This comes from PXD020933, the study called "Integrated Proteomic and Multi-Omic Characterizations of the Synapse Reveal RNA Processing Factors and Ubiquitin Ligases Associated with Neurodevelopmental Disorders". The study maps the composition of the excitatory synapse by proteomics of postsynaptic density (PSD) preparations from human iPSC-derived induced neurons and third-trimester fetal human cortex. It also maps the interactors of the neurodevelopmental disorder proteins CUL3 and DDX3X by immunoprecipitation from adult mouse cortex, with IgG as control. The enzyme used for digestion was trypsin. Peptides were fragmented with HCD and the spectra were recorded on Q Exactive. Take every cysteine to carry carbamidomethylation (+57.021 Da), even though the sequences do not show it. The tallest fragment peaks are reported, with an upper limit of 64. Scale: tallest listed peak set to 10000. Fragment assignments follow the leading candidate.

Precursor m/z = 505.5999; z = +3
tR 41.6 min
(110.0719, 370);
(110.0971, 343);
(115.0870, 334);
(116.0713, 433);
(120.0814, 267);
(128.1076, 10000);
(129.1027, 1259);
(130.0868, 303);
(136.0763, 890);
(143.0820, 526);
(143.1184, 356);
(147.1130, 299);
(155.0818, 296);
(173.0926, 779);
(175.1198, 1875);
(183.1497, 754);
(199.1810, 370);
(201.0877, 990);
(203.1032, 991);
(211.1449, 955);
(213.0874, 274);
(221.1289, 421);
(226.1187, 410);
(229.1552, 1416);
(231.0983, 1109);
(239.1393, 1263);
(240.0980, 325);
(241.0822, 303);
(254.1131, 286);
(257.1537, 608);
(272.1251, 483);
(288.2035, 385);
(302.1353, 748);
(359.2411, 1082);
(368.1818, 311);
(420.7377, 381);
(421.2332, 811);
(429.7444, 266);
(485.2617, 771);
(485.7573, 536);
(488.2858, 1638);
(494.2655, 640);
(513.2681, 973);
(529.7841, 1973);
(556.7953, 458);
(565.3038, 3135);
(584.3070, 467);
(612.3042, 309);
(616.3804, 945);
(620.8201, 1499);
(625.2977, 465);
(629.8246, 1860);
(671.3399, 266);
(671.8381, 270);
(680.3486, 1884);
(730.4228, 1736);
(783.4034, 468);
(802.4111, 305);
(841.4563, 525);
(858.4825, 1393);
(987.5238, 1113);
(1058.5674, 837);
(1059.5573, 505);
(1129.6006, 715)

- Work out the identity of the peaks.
  175.1198 -> y1 | 288.2035 -> y2 | 359.2411 -> y3 | 488.2858 -> y4 | 616.3804 -> y5 | 730.4228 -> y6 | 858.4825 -> y7 | 429.7444 -> y7++ | 987.5238 -> y8 | 494.2655 -> y8++ | 1058.5674 -> y9 | 529.7841 -> y9++ | 1129.6006 -> y10 | 565.3038 -> y10++ | 629.8246 -> y11++ | 680.3486 -> y12++ | 257.1537 -> b2 | 841.4563 -> y7-NH3 | 420.7377 -> y7-H2O++ | 421.2332 -> y7-NH3++ | 485.2617 -> y8-H2O++ | 485.7573 -> y8-NH3++ | 556.7953 -> y10-NH3++ | 620.8201 -> y11-H2O++ | 671.3399 -> y12-H2O++ | 671.8381 -> y12-NH3++ | 239.1393 -> b2-H2O | 368.1818 -> b3-H2O | 128.1076 -> a1 | 229.1552 -> a2 | 115.0870 -> internal-AA-CO | 143.0820 -> internal-AA | 173.0926 -> internal-EA-CO | 201.0877 -> internal-EA | 203.1032 -> internal-TE-CO | 213.0874 -> internal-TE-H2O | 231.0983 -> internal-TE | 254.1131 -> internal-EAA-H2O | 272.1251 -> internal-EAA | 302.1353 -> internal-TEA

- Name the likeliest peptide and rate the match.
  (ac)-LTEAAEQNKEAIR
Match probability: 0.85

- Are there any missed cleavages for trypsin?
  1, after K9.

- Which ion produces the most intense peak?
  m/z 128.1076 is due to a1, that is, the first residue (L), charge 1+, minus CO.